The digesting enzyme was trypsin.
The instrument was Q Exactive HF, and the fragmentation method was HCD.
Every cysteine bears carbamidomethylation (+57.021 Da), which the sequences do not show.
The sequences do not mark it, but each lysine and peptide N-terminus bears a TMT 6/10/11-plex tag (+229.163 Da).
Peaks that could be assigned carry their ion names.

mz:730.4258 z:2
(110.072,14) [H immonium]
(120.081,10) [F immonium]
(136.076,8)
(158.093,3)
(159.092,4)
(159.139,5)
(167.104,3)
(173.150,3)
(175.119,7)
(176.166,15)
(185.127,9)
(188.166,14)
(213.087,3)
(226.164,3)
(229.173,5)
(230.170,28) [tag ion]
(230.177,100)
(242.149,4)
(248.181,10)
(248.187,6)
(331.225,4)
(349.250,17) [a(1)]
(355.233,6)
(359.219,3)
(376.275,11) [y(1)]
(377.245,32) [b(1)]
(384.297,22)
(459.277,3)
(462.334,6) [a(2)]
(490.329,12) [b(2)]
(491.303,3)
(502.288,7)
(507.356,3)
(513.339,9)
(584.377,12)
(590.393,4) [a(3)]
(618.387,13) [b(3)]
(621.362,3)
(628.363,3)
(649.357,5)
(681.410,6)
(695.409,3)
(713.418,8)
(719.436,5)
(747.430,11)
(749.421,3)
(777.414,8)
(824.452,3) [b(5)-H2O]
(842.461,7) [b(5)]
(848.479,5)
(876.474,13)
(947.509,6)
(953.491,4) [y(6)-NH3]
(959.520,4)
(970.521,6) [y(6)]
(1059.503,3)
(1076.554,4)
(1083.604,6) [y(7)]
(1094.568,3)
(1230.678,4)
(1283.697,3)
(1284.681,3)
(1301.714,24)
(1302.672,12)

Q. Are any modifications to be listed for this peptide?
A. No reportable modification.

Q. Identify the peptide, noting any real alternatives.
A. {"FLQHSNQK": "high"}

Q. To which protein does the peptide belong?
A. Sterol regulatory element-binding protein 1 (SREBF1, P36956), residues 372 to 379.

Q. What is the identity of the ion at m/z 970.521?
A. The annotation at m/z 970.521 is y(6), which stands for the last 6 residues (QHSNQK), charge 1+.